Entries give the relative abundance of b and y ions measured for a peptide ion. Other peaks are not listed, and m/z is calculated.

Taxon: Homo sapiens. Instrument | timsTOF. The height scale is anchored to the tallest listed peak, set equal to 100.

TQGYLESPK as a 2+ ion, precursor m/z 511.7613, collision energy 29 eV
921.4677 ... 14 y8+
793.4091 ... 100 y7+
736.3876 ... 23 y6+
573.3243 ... 11 y5+
460.2402 ... 27 y4+
450.1983 ... 12 b4+
331.1976 ... 22 y3+
230.1135 ... 15 b2+

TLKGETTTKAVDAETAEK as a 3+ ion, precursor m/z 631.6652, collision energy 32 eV
1061.5474 ... 43 y10+
933.4524 ... 56 y9+
862.4153 ... 68 y8+
839.9283 ... 55 y16++
832.4411 ... 53 b8+
775.8809 ... 59 y15++
773.9016 ... 59 b15++
763.3469 ... 37 y7+
648.3199 ... 42 y6+
632.3250 ... 66 y12++
581.8011 ... 59 y11++
565.8244 ... 100 b11++
529.2980 ... 53 b5+
516.2902 ... 63 b10++
480.7717 ... 69 b9++
448.2402 ... 44 y4+
347.1925 ... 60 y3+
343.2340 ... 36 b3+

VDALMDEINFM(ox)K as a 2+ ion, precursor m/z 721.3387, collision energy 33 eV
1227.5748 ... 57 y10+
1156.5377 ... 31 y9+
1148.5293 ... 48 b10+
1043.4536 ... 100 y8+
912.4131 ... 45 y7+
797.3862 ... 40 y6+
668.3436 ... 49 y5+
645.2913 ... 57 b6+
555.2595 ... 60 y4+
441.2166 ... 81 y3+
399.2238 ... 70 b4+
294.1482 ... 44 y2+

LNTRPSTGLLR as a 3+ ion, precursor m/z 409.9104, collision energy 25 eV
940.5211 ... 11 b9+
899.5421 ... 15 y8+
827.4370 ... 8 b8+
743.4410 ... 38 y7+
669.3679 ... 11 b6+
646.3882 ... 18 y6+
559.3562 ... 8 y5+
557.8200 ... 100 y10++
527.3062 ... 8 b10++
500.7986 ... 59 y9++
485.2831 ... 9 b4+
458.3085 ... 13 y4+
450.2747 ... 15 y8++
401.2871 ... 11 y3+
288.2030 ... 10 y2+

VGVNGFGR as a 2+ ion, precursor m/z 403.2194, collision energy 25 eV
706.3631 ... 69 y7+
649.3416 ... 32 y6+
631.3198 ... 19 b7+
574.2984 ... 8 b6+
550.2732 ... 100 y5+
436.2303 ... 29 y4+
379.2088 ... 31 y3+

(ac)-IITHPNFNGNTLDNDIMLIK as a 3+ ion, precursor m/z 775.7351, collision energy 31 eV
1364.6957 ... 9 b12+
1346.6985 ... 11 y12+
1289.6770 ... 14 y11+
1251.6117 ... 12 b11+
1175.6340 ... 12 y10+
1150.5640 ... 16 b10+
1074.5863 ... 54 y9+
1036.5210 ... 37 b9+
1033.5043 ... 20 b18++
1029.0096 ... 24 y18++
979.4996 ... 35 b8+
978.4858 ... 27 y17++
976.9622 ... 35 b17++
961.5023 ... 100 y8+
911.4420 ... 28 b16++
909.9564 ... 29 y16++
865.4567 ... 31 b7+
854.8999 ... 23 b15++
846.4753 ... 72 y7+
740.3650 ... 29 b13++
732.4324 ... 22 y6+
718.3882 ... 12 b6+
682.8515 ... 27 b12++
673.8528 ... 60 y12++
645.3421 ... 40 y11++
626.3094 ... 93 b11++
617.4055 ... 36 y5+
604.3453 ... 26 b5+
588.3207 ... 34 y10++
575.7856 ... 30 b10++
537.7968 ... 35 y9++
518.7642 ... 48 b9++
507.2926 ... 6 b4+
504.3214 ... 27 y4+
490.2534 ... 29 b8++
481.2548 ... 51 y8++
373.2809 ... 27 y3+
370.2336 ... 30 b3+
359.6978 ... 22 b6++

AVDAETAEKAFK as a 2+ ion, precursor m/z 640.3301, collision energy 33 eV
1133.5474 ... 40 b11+
1109.5474 ... 56 y10+
994.5204 ... 39 y9+
986.4789 ... 54 b10+
923.4833 ... 96 y8+
915.4418 ... 21 b9+
794.4407 ... 55 y7+
693.3930 ... 67 y6+
622.3559 ... 29 y5+
493.3133 ... 67 y4+
486.2195 ... 32 b5+
365.2183 ... 74 y3+
357.1768 ... 100 b4+
294.1812 ... 46 y2+
286.1397 ... 56 b3+

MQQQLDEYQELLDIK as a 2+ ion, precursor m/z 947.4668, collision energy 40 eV
1634.7367 ... 41 b13+
1519.7097 ... 14 b12+
1506.7687 ... 32 y12+
1406.6256 ... 33 b11+
1378.7101 ... 48 y11+
1293.5416 ... 36 b10+
1265.6260 ... 14 y10+
1164.4990 ... 29 b9+
1150.5990 ... 32 y9+
1036.4404 ... 52 b8+
1021.5565 ... 38 y8+
873.3771 ... 49 b7+
858.4931 ... 38 y7+
744.3345 ... 35 b6+
730.4345 ... 34 y6+
629.3076 ... 37 b5+
601.3920 ... 45 y5+
516.2235 ... 100 b4+
488.3079 ... 68 y4+
388.1649 ... 62 b3+
375.2238 ... 69 y3+
260.1969 ... 41 y2+
260.1064 ... 64 b2+

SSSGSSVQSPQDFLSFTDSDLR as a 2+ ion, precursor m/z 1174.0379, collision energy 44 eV
1641.7391 ... 19 b16+
1540.7278 ... 14 y13+
1407.6387 ... 40 b14+
1200.5895 ... 22 y10+
1147.4862 ... 38 b12+
1053.5211 ... 34 y9+
940.4371 ... 48 y8+
853.4050 ... 40 y7+
807.3479 ... 70 b9+
720.3159 ... 46 b8+
706.3366 ... 49 y6+
605.2889 ... 31 y5+
592.2573 ... 100 b7+
493.1889 ... 44 b6+
403.2299 ... 44 y3+
288.2030 ... 60 y2+

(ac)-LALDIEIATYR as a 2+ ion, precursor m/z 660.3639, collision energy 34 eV
1164.6260 ... 28 y10+
1093.5887 ... 50 y9+
980.5048 ... 100 y8+
865.4778 ... 45 y7+
810.4608 ... 20 b7+
752.3937 ... 43 y6+
697.3767 ... 28 b6+
623.3511 ... 27 y5+
568.3341 ... 22 b5+
510.2671 ... 71 y4+
455.2500 ... 80 b4+
439.2299 ... 44 y3+
340.2231 ... 20 b3+
338.1823 ... 19 y2+
227.1390 ... 42 b2+

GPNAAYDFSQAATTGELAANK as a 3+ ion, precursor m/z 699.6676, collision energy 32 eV
1261.6383 ... 22 y13+
1193.5222 ... 54 b12+
1174.6062 ... 30 y12+
1122.4851 ... 38 b11+
1051.4480 ... 49 b10+
1046.5476 ... 64 y11+
975.5106 ... 49 y10+
923.3893 ... 40 b9+
904.4734 ... 100 y9+
879.4207 ... 48 y17++
843.9021 ... 59 y16++
836.3574 ... 6 b8+
803.4258 ... 94 y8+
702.3781 ... 54 y7+
689.2889 ... 57 b7+
645.3566 ... 64 y6+
574.2620 ... 41 b6+
523.7775 ... 72 y11++
516.3140 ... 45 y5+
488.2589 ... 83 y10++
411.1987 ... 35 b5+
403.2299 ... 64 y4+
340.1616 ... 49 b4+
332.1928 ... 41 y3+
269.1244 ... 41 b3+